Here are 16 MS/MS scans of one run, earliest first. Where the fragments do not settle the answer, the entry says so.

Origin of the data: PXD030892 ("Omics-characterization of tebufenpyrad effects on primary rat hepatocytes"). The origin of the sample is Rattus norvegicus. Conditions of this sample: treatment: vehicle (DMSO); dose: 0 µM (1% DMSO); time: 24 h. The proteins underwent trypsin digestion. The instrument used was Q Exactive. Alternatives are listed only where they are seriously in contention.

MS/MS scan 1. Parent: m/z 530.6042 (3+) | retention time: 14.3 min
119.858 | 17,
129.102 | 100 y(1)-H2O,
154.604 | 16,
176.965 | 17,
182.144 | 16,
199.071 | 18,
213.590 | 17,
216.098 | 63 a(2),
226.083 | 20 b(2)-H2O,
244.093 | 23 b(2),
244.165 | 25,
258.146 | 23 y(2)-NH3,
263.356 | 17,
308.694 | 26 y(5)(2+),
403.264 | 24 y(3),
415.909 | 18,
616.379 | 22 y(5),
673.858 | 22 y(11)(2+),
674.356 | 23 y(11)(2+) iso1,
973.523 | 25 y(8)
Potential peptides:
1. NEMNKDLENVKQK	90%
Calculated mass: 1588.7879 Da; Species: Rattus norvegicus; Stretches of unproven order: N1-E2, M3-K5, D6-E8, N9-V10, K11-K13

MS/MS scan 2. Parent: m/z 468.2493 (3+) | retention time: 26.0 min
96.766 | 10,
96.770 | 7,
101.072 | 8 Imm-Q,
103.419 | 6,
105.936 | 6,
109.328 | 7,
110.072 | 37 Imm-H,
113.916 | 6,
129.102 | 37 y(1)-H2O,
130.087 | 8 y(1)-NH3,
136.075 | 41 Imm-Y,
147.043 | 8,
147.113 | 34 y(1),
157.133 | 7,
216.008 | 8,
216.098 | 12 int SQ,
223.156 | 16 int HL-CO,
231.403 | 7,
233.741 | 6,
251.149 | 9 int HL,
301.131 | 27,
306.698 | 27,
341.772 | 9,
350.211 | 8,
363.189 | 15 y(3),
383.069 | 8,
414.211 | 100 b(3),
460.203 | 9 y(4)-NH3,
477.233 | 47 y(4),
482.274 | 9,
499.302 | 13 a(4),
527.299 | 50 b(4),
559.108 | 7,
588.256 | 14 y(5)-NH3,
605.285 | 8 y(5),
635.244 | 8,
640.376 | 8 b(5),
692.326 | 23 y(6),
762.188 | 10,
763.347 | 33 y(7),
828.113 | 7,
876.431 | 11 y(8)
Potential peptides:
1. LYHLIASQNSEK	99%
Calculated mass: 1401.7252 Da; Species: Rattus norvegicus; Stretches of unproven order: L1-H3, S10-E11

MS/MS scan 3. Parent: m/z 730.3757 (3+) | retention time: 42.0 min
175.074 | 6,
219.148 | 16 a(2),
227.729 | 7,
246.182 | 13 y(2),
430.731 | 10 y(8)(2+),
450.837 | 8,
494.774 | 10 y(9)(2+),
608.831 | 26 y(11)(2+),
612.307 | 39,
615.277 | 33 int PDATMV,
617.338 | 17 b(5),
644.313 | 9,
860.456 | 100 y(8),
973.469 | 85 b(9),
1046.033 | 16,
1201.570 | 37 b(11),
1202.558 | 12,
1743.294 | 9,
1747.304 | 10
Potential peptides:
1. VFDVRPGSDPMKPDATMVVK	90%
Calculated mass: 2188.1020 Da; Species: Rattus norvegicus; Stretches of unproven order: V1-R5, P6-D9, P10-M11, P13-V18, V19-K20

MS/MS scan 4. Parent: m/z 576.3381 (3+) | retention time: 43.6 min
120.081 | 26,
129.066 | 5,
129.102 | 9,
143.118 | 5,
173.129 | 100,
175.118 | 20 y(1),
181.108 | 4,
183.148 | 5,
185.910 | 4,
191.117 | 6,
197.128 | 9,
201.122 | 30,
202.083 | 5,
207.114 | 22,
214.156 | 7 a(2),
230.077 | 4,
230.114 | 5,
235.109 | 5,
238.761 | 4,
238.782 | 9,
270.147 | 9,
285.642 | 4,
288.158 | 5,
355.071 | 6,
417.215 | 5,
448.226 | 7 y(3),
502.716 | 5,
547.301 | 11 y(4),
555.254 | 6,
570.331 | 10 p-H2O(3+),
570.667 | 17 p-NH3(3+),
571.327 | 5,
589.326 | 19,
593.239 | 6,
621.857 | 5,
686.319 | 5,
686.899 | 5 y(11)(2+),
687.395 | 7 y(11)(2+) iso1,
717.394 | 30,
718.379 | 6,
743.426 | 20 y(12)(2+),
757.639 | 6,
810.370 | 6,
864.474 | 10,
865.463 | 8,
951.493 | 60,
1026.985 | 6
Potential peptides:
1. QILNQIDKVKVWSR	90%
Calculated mass: 1725.9890 Da; Species: Rattus norvegicus; Stretches of unproven order: Q1-I2, N4-K10, W12-S13

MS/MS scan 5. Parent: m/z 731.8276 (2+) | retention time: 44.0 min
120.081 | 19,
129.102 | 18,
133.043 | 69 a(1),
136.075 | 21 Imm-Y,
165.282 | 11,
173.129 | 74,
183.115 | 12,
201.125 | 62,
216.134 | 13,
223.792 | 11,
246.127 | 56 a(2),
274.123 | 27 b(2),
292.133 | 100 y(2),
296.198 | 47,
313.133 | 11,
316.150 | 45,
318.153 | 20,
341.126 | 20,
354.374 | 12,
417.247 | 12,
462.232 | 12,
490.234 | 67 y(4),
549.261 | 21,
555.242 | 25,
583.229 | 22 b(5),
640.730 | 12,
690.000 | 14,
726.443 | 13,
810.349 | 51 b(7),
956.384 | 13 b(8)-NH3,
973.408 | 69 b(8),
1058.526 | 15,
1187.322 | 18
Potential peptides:
1. C[+57.0215]IDGHINYPTC[+57.0215]L	90%
Calculated mass: 1461.6381 Da; Stretches of unproven order: C1-I2, D3-H5, I6-N7, P9-T10, C11-L12

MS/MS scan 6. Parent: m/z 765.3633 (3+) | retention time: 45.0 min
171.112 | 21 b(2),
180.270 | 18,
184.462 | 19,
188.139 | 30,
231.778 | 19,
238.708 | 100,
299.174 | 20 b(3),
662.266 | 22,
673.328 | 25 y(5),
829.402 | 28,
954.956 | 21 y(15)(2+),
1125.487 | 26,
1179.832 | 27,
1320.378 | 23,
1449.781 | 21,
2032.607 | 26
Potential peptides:
1. LGQSLNC[+57.0215]NANVYMRPWENK	60%

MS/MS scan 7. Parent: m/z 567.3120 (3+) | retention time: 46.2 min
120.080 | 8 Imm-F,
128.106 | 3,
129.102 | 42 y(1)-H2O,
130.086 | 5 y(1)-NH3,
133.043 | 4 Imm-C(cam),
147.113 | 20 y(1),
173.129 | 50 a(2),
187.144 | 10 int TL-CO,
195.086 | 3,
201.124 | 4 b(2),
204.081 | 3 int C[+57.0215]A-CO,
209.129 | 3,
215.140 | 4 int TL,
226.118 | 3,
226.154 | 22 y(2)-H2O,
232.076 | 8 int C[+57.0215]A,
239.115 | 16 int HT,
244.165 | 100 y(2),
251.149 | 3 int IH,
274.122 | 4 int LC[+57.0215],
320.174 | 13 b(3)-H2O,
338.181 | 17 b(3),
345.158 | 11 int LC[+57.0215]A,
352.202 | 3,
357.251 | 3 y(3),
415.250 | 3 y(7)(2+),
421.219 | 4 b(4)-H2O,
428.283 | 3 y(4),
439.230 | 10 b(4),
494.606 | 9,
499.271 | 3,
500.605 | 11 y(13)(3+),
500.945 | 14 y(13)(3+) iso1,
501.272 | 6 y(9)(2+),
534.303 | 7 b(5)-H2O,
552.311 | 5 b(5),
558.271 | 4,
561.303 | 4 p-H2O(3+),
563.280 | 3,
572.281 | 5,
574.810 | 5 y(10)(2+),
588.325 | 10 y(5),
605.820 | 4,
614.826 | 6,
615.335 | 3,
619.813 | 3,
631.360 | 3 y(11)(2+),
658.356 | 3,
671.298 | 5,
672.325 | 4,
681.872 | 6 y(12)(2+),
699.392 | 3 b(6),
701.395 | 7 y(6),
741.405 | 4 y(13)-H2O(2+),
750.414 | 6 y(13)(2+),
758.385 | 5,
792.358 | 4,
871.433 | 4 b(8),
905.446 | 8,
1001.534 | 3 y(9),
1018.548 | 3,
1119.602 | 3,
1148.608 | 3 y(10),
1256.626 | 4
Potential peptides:
1. SIHTLFGDKLC[+57.0215]AIPK	99%
Calculated mass: 1698.9127 Da; Species: Rattus norvegicus; Stretches of unproven order: S1-I2, G7-D8

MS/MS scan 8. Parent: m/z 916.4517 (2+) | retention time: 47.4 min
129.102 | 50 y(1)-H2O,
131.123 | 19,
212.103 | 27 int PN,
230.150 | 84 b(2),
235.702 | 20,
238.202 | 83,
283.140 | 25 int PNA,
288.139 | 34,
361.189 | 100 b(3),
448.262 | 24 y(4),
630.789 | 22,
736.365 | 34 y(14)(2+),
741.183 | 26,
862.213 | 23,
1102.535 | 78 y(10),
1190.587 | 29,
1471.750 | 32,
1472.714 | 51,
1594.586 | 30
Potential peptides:
1. TKMPNASPEELADMVAK	90%
Calculated mass: 1830.8856 Da; Species: Rattus norvegicus; Stretches of unproven order: T1-K2, P4-S7, P8-D13, M14-K17

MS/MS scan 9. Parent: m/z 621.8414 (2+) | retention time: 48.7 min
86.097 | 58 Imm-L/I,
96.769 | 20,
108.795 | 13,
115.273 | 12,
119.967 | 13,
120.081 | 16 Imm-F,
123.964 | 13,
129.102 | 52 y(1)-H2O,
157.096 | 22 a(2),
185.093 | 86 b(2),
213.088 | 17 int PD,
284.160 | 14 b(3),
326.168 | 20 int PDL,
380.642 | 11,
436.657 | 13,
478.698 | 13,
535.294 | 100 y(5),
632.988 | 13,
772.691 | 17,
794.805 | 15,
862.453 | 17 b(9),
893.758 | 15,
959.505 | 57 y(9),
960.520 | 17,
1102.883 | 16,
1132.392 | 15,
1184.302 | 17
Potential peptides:
1. SPVPDLVPGSFK	90%
Calculated mass: 1241.6656 Da; Stretches of unproven order: S1-P2, P4-V7, P8-G9, S10-K12

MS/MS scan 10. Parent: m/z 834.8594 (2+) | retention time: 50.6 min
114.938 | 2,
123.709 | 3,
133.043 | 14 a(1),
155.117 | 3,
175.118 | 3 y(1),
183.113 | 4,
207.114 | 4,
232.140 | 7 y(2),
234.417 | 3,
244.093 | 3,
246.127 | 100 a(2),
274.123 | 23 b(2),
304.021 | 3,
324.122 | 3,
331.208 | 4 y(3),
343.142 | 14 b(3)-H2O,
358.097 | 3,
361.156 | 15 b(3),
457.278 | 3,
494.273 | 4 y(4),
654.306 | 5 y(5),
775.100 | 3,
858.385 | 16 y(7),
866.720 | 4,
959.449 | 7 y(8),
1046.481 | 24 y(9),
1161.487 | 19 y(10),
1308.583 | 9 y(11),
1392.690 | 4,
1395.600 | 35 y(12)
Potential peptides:
1. C[+57.0215]ISFDSTGFC[+57.0215]YVGR	99%
Calculated mass: 1667.7072 Da; Species: Rattus norvegicus; Stretches of unproven order: C1-I2, G8-F9

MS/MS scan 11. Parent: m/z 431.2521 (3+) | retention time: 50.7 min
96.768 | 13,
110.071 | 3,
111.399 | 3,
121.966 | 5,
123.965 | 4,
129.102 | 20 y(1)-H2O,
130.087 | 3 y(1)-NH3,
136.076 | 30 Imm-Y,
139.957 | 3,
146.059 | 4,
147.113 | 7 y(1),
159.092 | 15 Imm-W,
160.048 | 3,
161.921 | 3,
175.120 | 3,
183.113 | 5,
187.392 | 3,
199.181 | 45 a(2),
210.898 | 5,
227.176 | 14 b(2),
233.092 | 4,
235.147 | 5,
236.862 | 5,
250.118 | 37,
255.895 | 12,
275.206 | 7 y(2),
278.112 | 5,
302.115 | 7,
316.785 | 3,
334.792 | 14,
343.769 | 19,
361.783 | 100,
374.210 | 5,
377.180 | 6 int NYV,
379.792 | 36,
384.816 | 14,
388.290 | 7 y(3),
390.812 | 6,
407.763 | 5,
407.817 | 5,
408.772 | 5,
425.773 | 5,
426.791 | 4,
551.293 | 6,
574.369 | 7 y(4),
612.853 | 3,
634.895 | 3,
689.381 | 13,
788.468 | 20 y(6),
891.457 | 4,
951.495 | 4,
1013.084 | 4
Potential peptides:
1. LLNYVDWIKK	99%
Calculated mass: 1290.7336 Da; Stretches of unproven order: N3-Y4, V5-D6

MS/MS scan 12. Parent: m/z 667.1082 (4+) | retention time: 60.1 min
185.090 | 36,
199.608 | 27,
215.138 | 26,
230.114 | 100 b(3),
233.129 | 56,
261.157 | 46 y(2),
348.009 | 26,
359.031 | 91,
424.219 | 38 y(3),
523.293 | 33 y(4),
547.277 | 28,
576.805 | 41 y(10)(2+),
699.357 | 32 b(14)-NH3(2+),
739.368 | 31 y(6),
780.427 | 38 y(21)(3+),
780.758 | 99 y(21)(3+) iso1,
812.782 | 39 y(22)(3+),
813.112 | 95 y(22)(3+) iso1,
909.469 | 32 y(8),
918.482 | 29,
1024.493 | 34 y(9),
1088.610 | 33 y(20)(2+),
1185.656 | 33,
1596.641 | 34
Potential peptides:
1. GATPYGGVKLEDLIVKDGLTDVYNK	90%
Calculated mass: 2664.4010 Da; Species: Rattus norvegicus; Stretches of unproven order: G1-T3, G6-V15, G18-L19, T20-D21, N24-K25

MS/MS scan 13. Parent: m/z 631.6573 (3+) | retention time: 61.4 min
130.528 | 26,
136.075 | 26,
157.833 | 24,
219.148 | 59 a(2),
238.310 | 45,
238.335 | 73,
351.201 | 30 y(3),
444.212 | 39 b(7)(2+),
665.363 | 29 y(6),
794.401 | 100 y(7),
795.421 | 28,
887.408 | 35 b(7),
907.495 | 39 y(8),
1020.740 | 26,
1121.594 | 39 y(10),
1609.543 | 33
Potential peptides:
1. VFM[+15.9949]QHIDVLENSLGFK	90%
Calculated mass: 1891.9502 Da; Stretches of unproven order: V1-I6, N11-L13, G14-K16

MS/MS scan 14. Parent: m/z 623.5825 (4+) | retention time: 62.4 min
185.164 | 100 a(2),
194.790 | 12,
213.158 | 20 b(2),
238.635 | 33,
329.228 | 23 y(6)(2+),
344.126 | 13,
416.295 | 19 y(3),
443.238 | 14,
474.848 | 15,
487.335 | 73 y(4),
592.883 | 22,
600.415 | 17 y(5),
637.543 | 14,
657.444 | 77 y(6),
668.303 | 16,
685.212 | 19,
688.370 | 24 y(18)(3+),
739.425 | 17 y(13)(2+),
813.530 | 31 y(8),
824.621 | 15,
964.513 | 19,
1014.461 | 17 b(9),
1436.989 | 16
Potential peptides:
1. LVESHGFEDYMKELGVGLALRK	90%
Calculated mass: 2490.2941 Da; Species: Rattus norvegicus; Stretches of unproven order: L1-V2, E3-S4, H5-D9, Y10-L14, G15-V16, L20-K22

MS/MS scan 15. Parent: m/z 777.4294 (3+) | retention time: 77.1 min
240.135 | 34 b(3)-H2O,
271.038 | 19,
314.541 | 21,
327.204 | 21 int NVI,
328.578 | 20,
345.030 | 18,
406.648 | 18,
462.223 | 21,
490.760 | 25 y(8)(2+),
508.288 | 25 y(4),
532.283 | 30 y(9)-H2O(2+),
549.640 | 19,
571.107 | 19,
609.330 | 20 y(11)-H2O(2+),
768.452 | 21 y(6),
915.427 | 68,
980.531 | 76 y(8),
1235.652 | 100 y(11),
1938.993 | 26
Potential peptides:
1. GTVLLADNVIVPGTPDFLAYVR	60%

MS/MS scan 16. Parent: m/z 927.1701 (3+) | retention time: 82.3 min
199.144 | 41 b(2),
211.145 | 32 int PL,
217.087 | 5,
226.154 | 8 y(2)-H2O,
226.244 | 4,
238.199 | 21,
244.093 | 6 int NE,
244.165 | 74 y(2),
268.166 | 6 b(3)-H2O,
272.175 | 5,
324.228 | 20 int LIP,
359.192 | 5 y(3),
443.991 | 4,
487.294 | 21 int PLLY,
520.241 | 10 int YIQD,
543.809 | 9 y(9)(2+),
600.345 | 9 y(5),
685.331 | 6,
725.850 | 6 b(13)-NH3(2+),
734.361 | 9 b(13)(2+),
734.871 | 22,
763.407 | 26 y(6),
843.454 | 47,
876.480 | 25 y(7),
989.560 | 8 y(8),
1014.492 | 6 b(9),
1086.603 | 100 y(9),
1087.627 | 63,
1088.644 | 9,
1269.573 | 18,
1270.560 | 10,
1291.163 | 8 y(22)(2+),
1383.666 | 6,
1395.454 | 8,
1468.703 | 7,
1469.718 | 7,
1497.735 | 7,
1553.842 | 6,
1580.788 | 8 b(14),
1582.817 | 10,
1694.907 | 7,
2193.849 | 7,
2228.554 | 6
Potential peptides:
1. VVSLDESFHPLNELIPLLYIQDPK	90%
Calculated mass: 2778.4844 Da; Stretches of unproven order: S3-H9, P10-E13, I20-Q21, P23-K24